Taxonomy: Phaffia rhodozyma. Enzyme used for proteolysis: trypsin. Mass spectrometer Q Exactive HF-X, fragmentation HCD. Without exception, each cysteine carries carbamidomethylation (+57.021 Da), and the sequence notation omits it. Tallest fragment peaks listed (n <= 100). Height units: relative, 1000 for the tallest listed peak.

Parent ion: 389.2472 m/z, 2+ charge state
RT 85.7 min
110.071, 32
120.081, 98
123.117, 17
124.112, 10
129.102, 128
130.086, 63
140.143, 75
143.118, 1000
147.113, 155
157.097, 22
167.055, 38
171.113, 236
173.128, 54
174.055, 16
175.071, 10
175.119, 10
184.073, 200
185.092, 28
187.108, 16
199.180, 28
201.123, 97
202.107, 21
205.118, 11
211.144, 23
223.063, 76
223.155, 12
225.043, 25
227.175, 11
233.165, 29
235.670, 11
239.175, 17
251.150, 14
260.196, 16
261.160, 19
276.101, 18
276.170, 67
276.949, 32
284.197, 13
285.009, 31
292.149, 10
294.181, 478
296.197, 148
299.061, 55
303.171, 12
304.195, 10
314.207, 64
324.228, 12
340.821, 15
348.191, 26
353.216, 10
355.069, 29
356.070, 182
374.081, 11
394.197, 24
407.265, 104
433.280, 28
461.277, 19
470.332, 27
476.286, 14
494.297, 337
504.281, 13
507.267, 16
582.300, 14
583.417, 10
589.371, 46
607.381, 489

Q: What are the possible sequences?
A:
1) GLLSIFK (prob. 95%)

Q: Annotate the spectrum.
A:
147.113  y(1)
294.181  y(2)
407.265  y(3)
494.297  y(4)
607.381  y(5)
304.195  y(5)++
171.113  b(2)
284.197  b(3)
129.102  y(1)-H2O
130.086  y(1)-NH3
276.170  y(2)-H2O
476.286  y(4)-H2O
589.371  y(5)-H2O
353.216  b(4)-H2O
143.118  a(2)
173.128  internal LS-CO
199.180  internal LL-CO
201.123  internal LS
227.175  internal LL
233.165  internal IF-CO
261.160  internal IF
296.197  internal LLS-H2O
314.207  internal LLS
348.191  internal SIF
461.277  internal LSIF
120.081  Imm-F

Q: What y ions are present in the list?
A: y1, y2, y3, y4 and y5.

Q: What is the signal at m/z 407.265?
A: m/z 407.265: y(3), the last 3 residues (IFK), charge 1+.